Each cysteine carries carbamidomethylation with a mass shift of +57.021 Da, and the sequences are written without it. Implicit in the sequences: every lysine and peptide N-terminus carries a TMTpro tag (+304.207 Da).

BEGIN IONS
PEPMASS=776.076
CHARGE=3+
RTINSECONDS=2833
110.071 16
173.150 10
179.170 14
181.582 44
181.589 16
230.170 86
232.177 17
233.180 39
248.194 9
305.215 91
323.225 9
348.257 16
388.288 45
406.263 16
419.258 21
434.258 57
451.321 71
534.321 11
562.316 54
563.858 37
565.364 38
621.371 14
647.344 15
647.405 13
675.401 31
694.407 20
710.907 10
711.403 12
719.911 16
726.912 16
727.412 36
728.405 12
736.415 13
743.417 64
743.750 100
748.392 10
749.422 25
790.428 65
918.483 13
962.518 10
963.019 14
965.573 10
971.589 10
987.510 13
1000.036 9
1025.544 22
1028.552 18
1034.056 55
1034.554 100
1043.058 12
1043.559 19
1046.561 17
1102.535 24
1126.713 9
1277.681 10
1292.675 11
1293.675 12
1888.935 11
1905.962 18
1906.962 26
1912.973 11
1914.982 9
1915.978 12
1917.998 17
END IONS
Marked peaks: 451.321 is y1 +K, 565.364 is y2 +N, 694.407 is y3 +E, 1126.713 is y4 +K, 563.858 is y4^2, 621.371 is y5^2 +D, 434.258 is b1 +E, 562.316 is b2 +Q, 675.401 is b3 +I, 790.428 is b4 +D, 918.483 is b5 +Q, 719.911 is y7-H3PO4^2, 987.510 is b6-H3PO4, 1102.535 is b7-H3PO4, 406.263 is a1, 534.321 is a2, 647.405 is a3, 743.417 is parent-H3PO4^3, 305.215 is intact tag, 743.750 is parent-H3PO4^3 isotope
Top candidate: EQIDQS(ph)DKENK - very high
Modified residues: phosphorylation on S6
Molecular formula: C77[13C]21H164N19[15N]6O36P
Theoretical neutral mass: 2325.2035 Da
Organism: Plasmodium falciparum
Stretches of unproven order: none

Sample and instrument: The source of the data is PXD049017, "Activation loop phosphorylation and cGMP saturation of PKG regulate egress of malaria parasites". Sample organism: Plasmodium falciparum 3D7. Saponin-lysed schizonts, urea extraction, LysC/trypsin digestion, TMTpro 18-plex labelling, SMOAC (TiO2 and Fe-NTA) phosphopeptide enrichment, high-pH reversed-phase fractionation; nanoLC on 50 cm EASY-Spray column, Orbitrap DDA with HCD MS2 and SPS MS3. Conditions of this sample: strain: 3D7; material: schizonts; treatment: compound 2 for 2 h then washout for 15 min; extract: phosphopeptides (SMOAC TiO2 and Fe-NTA), high pH reversed-phase fraction; tmt mix: PKG-GFP control, pkg T695A and pkg T695E lines (rapamycin treated), 3 biological x 2 technical replicates; fraction: 4. The digesting enzyme was trypsin. The fragmentation method was HCD, and the measurements were made on Orbitrap Eclipse.